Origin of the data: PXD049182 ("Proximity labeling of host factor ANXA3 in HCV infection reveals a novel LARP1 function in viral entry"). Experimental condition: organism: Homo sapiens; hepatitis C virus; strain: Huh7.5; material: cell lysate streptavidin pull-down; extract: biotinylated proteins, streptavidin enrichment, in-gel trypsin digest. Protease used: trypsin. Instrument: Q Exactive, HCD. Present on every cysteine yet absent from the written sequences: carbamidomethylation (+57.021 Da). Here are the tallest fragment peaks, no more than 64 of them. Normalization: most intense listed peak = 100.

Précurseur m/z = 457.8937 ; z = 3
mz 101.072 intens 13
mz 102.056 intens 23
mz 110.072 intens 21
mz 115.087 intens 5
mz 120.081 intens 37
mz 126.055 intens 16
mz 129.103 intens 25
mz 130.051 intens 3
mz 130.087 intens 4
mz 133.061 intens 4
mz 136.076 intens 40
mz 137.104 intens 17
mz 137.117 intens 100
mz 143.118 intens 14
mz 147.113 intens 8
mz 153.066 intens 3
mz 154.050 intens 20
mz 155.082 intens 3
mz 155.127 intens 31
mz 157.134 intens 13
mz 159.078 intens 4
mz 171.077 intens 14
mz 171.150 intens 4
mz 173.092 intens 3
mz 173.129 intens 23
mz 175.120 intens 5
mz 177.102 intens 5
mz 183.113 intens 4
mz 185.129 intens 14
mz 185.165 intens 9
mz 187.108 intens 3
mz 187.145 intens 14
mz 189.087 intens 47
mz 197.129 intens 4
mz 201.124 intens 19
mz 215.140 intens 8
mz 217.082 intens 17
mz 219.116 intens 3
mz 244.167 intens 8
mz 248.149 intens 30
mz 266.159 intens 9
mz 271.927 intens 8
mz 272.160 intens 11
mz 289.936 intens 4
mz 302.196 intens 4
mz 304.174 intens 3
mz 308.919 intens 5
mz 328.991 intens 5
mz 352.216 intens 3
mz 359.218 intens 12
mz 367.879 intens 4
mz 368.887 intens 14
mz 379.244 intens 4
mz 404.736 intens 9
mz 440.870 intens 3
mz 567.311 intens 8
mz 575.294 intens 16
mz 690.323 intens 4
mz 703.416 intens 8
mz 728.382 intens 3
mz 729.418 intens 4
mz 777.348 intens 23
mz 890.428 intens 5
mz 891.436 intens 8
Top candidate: SEEK[+8.0142]ISDSEGFK[+8.0142]
Confidence: 0.99
Mods: a heavy SILAC label on K4 and a heavy SILAC label on K12 | Intensity explained: 40% | Backbone bonds with an ion: 8 of 11 | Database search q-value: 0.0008 | Neutral mass: 1370.659 Da | Stretches of unproven order: S1-E2, E3-K4, S8-E9
Identified fragments: y1 = 155.13, y2 = 302.20, y3 = 359.22, y5 = 575.29, y6 = 690.32, y7 = 777.35, y8 = 890.43, b2 = 217.08, y1-H2O = 137.12, a2 = 189.09, int EK[+8.0142]I = 379.24, immonium E = 102.06, immonium F = 120.08